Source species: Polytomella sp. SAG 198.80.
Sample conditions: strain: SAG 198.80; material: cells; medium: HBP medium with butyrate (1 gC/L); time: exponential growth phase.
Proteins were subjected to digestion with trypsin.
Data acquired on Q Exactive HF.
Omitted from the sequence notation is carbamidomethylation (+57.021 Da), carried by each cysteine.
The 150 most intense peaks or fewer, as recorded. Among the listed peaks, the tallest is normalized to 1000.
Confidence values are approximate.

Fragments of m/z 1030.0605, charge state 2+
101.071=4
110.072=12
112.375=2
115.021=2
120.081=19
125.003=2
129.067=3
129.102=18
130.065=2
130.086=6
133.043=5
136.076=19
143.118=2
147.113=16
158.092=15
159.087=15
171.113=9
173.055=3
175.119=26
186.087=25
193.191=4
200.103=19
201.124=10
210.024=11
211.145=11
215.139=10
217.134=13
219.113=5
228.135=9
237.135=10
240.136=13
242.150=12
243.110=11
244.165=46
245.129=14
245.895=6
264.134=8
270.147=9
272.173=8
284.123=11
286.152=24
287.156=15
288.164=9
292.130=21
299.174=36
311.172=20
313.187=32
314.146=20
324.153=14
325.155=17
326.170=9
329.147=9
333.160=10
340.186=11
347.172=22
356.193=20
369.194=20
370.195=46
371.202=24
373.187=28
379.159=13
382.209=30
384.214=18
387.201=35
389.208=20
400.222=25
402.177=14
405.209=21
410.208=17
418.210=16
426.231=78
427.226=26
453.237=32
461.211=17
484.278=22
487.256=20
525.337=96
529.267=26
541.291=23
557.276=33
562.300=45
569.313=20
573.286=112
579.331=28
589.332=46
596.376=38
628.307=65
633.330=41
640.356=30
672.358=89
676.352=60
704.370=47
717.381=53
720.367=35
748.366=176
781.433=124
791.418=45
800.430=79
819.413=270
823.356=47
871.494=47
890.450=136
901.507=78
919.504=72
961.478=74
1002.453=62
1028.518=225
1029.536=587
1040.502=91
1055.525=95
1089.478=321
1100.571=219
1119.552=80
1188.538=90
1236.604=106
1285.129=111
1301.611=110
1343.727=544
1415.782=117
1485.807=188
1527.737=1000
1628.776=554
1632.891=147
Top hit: NAIGAFAAPDVIHWAPALPK
Chance of being right: 99%
PTMs: none
Chemical formula: C98H147N25O24
Theoretical neutral mass: 2058.1051 Da
Mass error: +0.7 ppm
Matched intensity: 20%
Bonds covered: 11 of 19
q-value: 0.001
Neutral mass: 2058.106 Da
Stretches of unproven order: N1-A2, P9-I12, H13-W14, P16-L18
Identified fragments: 1343.727 [y12], 1485.807 [y14], 1632.891 [y15], 525.337 [y5], 919.504 [y8], 628.307 [b7-NH3], 244.165 [y2], 562.300 [PDVIH internal], 596.376 [y6], 299.174 [b3], 387.201 [FAAP internal], 557.276 [b6-NH3], 313.187 [AIGA internal], 427.226 [b5], 186.087 [b2], 347.172 [GAFA internal], 356.193 [b4], 120.081 [imm F], 129.102 [y1-H2O], 410.208 [b5-NH3], 147.113 [y1], 158.092 [a2], 240.136 [AAP internal], 242.150 [AIG internal], 110.072 [imm H], 284.123 [APD internal], 130.086 [y1-NH3]